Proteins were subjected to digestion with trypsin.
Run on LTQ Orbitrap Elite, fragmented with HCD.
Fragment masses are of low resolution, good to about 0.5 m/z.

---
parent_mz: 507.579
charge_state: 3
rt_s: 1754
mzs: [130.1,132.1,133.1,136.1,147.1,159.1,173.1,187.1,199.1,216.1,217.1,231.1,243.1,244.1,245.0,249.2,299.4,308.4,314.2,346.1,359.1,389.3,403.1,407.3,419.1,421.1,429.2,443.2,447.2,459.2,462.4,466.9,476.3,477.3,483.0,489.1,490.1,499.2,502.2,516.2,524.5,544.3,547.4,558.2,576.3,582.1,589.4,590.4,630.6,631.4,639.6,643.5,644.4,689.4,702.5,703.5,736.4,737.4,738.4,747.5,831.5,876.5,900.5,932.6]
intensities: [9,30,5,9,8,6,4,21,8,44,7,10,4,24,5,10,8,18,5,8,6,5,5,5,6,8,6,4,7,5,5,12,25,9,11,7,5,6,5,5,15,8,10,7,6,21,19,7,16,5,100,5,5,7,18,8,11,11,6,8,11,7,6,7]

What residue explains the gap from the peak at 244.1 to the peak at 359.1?
Gap: 115.0 | Match: aspartate (D) | Residue mass: 115.0

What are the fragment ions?
130.1 y1-NH3; 147.1 y1; 159.1 imm(W); 216.1 a2; 244.1 b2; 359.1 b3; 389.3 y3; 466.9 y8 2+ or b8 2+; 476.3 y4; 477.3 y4 M+1; 524.5 y9 2+; 582.1 y10 2+; 589.4 y5; 590.4 y5 M+1; 639.6 y11 2+; 702.5 y6; 703.5 y6 M+1; 831.5 y7; 932.6 y8

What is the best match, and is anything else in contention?
GWDDDTELISNKK, confident

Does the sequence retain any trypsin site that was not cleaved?
The number of missed sites is 1: after K12.

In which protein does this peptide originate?
Outer membrane efflux protein (Ccel_3395, B8I1P8, Ruminiclostridium cellulolyticum), residues 75 to 87.